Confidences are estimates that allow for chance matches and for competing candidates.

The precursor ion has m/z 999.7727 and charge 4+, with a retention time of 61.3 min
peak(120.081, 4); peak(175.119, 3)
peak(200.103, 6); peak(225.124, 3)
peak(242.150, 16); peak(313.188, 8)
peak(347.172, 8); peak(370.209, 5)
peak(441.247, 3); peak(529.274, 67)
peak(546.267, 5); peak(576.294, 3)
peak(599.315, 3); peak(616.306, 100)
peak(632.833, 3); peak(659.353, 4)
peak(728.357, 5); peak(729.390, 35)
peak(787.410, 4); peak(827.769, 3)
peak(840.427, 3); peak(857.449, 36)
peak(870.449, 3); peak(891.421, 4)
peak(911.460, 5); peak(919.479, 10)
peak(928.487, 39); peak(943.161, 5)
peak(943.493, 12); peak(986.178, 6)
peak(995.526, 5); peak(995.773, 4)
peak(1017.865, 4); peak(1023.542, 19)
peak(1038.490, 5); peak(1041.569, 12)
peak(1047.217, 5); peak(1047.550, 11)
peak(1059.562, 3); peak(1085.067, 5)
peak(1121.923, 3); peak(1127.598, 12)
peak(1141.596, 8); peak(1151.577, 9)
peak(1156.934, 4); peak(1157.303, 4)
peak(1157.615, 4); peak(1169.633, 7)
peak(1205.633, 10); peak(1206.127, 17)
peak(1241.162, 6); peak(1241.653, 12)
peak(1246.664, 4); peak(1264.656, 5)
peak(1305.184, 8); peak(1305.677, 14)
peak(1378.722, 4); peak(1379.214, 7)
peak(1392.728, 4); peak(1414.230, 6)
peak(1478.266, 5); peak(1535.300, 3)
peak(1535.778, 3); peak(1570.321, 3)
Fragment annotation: imm F at 120.081 | y1 at 175.119 | QA internal at 200.103 | b2-NH3 at 225.124 | b2 at 242.150 | IQA internal at 313.188 | AQF internal at 347.172 | b3 at 370.209 | IQAQ internal at 441.247 | y4 at 529.274 | b5 at 599.315 | y5 at 616.306 | b6 at 728.357 | y6 at 729.390 | y7-NH3 at 840.427 | y7 at 857.449 | b7 at 891.421 | y8 at 928.487 | p-NH3^4 at 995.526 | p-NH3^4 iso1 at 995.773 | b8 at 1038.490 | y9 at 1041.569 | b17^2 at 1085.067 | b18^2 at 1141.596 | b9 at 1151.577 | y10 at 1169.633 | b19^2 at 1205.633 | b19^2 iso1 at 1206.127 | b10-H2O at 1246.664 | b10 at 1264.656 | b21^2 at 1305.184 | b21^2 iso1 at 1305.677 | b22^2 at 1378.722 | b22^2 iso1 at 1379.214 | b11 at 1392.728 | b23^2 at 1414.230 | b24^2 at 1478.266 | b26^2 at 1570.321
Rank 1: LQQTQEYFIIQYQESLRIQAQFAQLAQLSPQER (0.99)
Modifications: none
Elemental formula: C179H279N49O55
Monoisotopic mass: 3995.0541 Da
Error: +1.9 ppm
Bond coverage: 22 of 32
From protein: Signal transducer and activator of transcription 5A (STAT5A, P42229)
Location: 165-197
Order not fixed by the main ion series: L1-Q2, T4-Q5, Y12-R17, A20-Q21, P30-E32

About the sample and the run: This sample is of Homo sapiens origin. Digestion: trypsin. The experiment used HCD for fragmentation.